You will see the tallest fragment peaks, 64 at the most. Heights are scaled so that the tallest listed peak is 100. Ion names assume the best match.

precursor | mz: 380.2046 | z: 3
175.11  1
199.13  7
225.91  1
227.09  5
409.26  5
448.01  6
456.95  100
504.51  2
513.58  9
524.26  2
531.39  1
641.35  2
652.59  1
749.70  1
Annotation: 175.11 = y1 +R | 409.26 = y3 +HP | 524.26 = y4 +D | 456.95 = y7²⁺ +YPQ | 513.58 = y8²⁺ +L | 227.09 = b2 +LL | 448.01 = y7-H2O²⁺ | 199.13 = a2
Suggested sequence: LLYPQDHPR
Chance of being right: 99%
PTMs: none
Calculated mass: 1137.5931 Da
Error: -1.0 ppm
Bond coverage: 5 of 8
Source protein: Prosaposin (Psap, Q61207)
Taxon: Mus musculus
Measured neutral mass: 1137.592 Da
Termini: one end was not made by the enzyme

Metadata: The sample was sourced from Mus musculus. Experimental condition: material: culture supernatant (secretome). The protease used was trypsin. What were the spectra measured on? Q Exactive. Fragment m/z values are accurate only to about 0.5.